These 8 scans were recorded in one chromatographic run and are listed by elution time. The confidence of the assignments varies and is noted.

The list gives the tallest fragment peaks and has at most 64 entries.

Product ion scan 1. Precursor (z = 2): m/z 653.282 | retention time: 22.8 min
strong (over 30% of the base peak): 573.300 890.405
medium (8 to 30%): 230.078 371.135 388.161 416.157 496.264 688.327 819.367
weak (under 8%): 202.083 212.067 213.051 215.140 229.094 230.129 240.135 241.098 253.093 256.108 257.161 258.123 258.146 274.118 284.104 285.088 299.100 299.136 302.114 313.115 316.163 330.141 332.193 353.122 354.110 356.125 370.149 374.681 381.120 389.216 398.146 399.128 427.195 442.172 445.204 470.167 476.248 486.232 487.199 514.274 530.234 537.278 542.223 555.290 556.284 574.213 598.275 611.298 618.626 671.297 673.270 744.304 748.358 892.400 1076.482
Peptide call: NN(deam)WAMDPSGGQK
Probability correct: 70%
Other possibilities: N(deam)NWAMDPSGGQK (30%)
Measured neutral mass: 1304.549 Da
Interpreted peaks under the best match: 202.08: a2, 212.07: b2-H2O, 213.05: b2-NH3, 230.08: b2, 230.13: internal WA-CO, 257.16: y2-H2O, 258.12: internal WA, 258.15: y2-NH3, 274.12: internal N(deam)W-CO, 299.14: internal PSGG, 302.11: internal N(deam)W, 330.14: internal SGGQ, 332.19: y3, 388.16: a3, 389.22: y4, 398.15: b3-H2O, 399.13: b3-NH3, 416.16: b3, 427.20: internal PSGGQ, 470.17: b4-NH3, 476.25: y5, 487.20: b4, 530.23: y10-NH3^2+, 555.29: y6-H2O, 573.30: y6, 671.30: y7-NH3, 688.33: y7, 819.37: y8, 890.41: y9, 1076.48: y10

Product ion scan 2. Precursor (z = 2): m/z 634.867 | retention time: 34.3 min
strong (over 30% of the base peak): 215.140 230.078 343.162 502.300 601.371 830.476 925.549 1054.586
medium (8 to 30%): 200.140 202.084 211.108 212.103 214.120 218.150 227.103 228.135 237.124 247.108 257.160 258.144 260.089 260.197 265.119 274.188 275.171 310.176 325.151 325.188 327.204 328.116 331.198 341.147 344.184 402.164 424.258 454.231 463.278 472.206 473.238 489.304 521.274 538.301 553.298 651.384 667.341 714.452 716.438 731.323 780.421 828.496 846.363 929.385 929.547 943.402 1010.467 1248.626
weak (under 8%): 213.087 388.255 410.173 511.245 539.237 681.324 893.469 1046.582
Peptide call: unassigned
Measured neutral mass: 1267.719 Da

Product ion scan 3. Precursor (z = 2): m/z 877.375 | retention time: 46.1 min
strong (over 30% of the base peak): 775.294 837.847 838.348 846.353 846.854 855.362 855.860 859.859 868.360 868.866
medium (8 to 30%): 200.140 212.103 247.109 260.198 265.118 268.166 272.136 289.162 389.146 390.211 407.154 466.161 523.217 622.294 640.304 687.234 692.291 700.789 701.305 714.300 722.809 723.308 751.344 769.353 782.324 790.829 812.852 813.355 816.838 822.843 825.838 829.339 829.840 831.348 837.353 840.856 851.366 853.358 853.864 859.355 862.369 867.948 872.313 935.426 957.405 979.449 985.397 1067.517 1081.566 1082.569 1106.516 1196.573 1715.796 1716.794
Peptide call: no reliable match
Measured neutral mass: 1752.735 Da

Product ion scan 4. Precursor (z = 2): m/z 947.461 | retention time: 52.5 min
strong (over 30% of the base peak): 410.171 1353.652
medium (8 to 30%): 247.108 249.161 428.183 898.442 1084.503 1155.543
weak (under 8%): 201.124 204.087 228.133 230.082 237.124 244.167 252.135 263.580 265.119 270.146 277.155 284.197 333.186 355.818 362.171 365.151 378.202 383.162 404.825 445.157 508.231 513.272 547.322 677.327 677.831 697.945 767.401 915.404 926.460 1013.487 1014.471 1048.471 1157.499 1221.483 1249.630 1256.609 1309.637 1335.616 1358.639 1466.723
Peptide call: YTYIPTAADM(cam)YSTALR
Probability correct: 55%
Measured neutral mass: 1892.907 Da
Interpreted peaks: 237.12: a2, 247.11: b2-H2O, 249.16: internal YI-CO, 252.14: internal PTA-H2O, 265.12: b2, 270.15: internal PTA, 277.16: internal YI, 378.20: internal TYI, 410.17: b3-H2O, 428.18: b3, 547.32: y5, 677.33: y12^2+, 677.83: y12^2+ iso1, 898.44: y7, 1013.49: y8, 1084.50: y9, 1155.54: y10, 1256.61: y11, 1335.62: y12-H2O, 1353.65: y12, 1466.72: y13

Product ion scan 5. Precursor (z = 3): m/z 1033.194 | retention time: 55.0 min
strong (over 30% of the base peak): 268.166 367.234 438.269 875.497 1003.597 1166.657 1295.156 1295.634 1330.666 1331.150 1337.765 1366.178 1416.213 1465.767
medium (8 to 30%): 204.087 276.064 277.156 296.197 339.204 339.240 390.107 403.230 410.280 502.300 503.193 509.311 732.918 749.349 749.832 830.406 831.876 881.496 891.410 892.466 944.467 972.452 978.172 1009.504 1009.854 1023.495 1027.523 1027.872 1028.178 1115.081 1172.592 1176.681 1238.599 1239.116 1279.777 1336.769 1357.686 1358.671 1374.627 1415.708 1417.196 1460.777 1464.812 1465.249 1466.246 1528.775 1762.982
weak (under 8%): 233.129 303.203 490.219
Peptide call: APVVAANMDTTNEPSLQGLYKPYIVVER with a sodium ion in place of a proton (+21.982 Da) (unlocalised)
Probability correct: 90%
Measured neutral mass: 3096.560 Da
Interpreted peaks: 268.17: b3, 277.16: internal LY, 296.20: internal PVV, 339.24: a4, 367.23: b4, 403.23: y3, 410.28: a5, 438.27: b5, 502.30: y4, 509.31: b6, 732.92: y12^2+, 875.50: y7, 881.50: y15^2+, 1003.60: y8, 1027.52: precursor-NH3^3+, 1115.08: y19^2+, 1166.66: y9, 1172.59: y20^2+, 1295.16: y22^2+, 1330.67: y23^2+, 1336.77: y11, 1337.77: y11 iso1, 1366.18: y24^2+, 1415.71: y25^2+, 1416.21: y25^2+ iso1, 1464.81: y12, 1465.25: y26^2+

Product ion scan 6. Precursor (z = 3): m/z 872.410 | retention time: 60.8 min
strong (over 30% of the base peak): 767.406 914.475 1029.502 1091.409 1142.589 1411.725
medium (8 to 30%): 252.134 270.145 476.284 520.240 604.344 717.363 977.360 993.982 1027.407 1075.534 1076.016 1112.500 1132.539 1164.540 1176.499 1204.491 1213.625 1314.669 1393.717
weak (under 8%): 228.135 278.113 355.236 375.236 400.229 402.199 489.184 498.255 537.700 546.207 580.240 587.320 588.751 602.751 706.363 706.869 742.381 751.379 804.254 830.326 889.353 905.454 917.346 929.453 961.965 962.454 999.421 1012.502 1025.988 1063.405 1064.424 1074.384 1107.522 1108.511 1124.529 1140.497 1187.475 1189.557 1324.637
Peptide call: SSINYENM(ox)NIPTALDFYQTSLR and a sodium ion in place of a proton (+21.982 Da), position not fixed by the fragments
Probability correct: 90%
Protein's organism: Galleria mellonella
Measured neutral mass: 2614.208 Da
Interpreted peaks: 228.14: internal IN, 270.15: b3-H2O, 278.11: internal NY, 375.24: y3, 402.20: b4, 476.28: y4, 498.26: internal PTALD, 587.32: y5-NH3, 604.34: y5, 706.36: y12^2+, 706.87: y12^2+ iso1, 767.41: y6, 830.33: b7, 914.48: y7, 977.36: b8, 993.98: y17-CH4SO^2+, 1025.99: y17^2+, 1027.41: b9-CH4SO, 1029.50: y8, 1074.38: b9-NH3, 1091.41: b9, 1107.52: y18^2+, 1132.54: y19-CH4SO^2+, 1140.50: b10-CH4SO, 1142.59: y9, 1164.54: y19^2+, 1176.50: a10, 1187.48: b10-NH3, 1204.49: b10, 1213.63: y10, 1314.67: y11, 1393.72: y12-H2O, 1411.73: y12

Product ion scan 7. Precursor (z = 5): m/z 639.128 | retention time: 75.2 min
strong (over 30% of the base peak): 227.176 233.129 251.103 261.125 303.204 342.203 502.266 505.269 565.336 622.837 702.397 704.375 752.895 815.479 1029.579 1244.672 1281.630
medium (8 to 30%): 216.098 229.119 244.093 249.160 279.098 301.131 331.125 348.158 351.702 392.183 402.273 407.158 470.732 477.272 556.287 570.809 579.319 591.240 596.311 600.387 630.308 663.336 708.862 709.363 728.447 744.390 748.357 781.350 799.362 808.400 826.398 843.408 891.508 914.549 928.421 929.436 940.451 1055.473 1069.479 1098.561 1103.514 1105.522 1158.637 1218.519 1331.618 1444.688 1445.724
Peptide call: ILDYINEYKEYLEPYSQDVLHYVGVK with an M+1 precursor
Probability correct: 98%
Theoretical neutral mass: 3189.5910 Da
Protein's organism: Galleria mellonella
Measured neutral mass: 3190.604 Da (M+1 peak)
Residues whose order the peaks leave open: I5-E10, Y11-E13, G24-K26
Interpreted peaks: 216.10: internal SQ, 227.18: b2, 229.12: internal LD, 233.13: internal PY-CO, 244.09: internal NE, 251.10: internal YS, 261.13: internal PY, 279.10: internal DY, 301.13: internal HY, 303.20: y3, 331.13: internal SQD, 342.20: b3, 348.16: internal PYS, 351.70: y6^2+, 392.18: internal LDY, 402.27: y4, 407.16: internal NEY, 477.27: a4, 502.27: y13^3+, 505.27: b4, 565.34: y5, 570.81: y10-NH3^2+, 579.32: y10^2+, 591.24: internal PYSQD, 622.84: y11^2+, 702.40: y6, 704.38: y12^2+, 752.90: y13^2+, 815.48: y7, 914.55: y8, 1029.58: y9, 1244.67: y11, 1281.63: b10

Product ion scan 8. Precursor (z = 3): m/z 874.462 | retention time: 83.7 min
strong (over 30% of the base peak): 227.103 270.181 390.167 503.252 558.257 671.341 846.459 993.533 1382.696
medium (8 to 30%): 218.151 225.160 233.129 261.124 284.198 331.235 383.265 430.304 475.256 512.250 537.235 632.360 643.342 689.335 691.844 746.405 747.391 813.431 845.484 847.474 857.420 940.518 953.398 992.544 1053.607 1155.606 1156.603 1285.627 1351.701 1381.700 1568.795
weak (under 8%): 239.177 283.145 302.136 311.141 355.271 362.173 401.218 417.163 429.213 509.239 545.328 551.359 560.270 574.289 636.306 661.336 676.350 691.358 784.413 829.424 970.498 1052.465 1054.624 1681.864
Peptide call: GIVLPAPYEIWPEYFVN(deam)SDVLAK
Probability correct: 98%
Theoretical neutral mass: 2620.3465 Da
Protein's organism: Galleria mellonella
Measured neutral mass: 2620.364 Da
Residues whose order the peaks leave open: G1-V3, P5-A6, P7-E9, A22-K23
Interpreted peaks: 218.15: y2, 227.10: internal PE, 233.13: internal PY-CO, 261.12: internal PY, 270.18: b3, 283.15: internal YF-CO, 284.20: internal VLA, 302.14: internal VN(deam)S, 311.14: internal YF, 331.24: y3, 355.27: a4, 362.17: internal FVN(deam), 383.27: b4, 390.17: internal PYE, 417.16: internal VN(deam)SD, 429.21: internal EIW, 430.30: y4, 503.25: internal PYEI, 537.24: internal PEYF, 545.33: y5, 551.36: b6, 558.26: internal PAPYE, 632.36: y6, 636.31: internal PEYFV, 671.34: internal PAPYEI, 689.34: internal PYEIW, 691.84: y12^2+, 747.39: y7, 829.42: y8-NH3, 846.46: y8, 940.52: b9, 993.53: y9, 1053.61: b10, 1156.60: y10, 1285.63: y11, 1382.70: y12, 1681.86: y14

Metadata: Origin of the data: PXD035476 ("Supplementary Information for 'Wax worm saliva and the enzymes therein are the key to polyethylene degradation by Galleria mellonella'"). Material from Galleria mellonella was analysed. The study asks whether wax worm (Galleria mellonella larva) saliva and its enzymes oxidize and depolymerize polyethylene. Saliva proteins were profiled by shotgun proteomics, and fractions from size exclusion and ion exchange chromatography were analysed to narrow down candidate oxidases. Saliva diluted in Tris-Cl/NaCl/DTT/glycerol buffer; tryptic peptides separated on Easy-nLC 1000 with PepMap C18 (15 cm), 60 min gradient; Q Exactive HF, data-dependent top-15 HCD, positive mode; Sequest/Proteome Discoverer search. The proteins were cleaved with trypsin. Analysis was carried out on Q Exactive HF.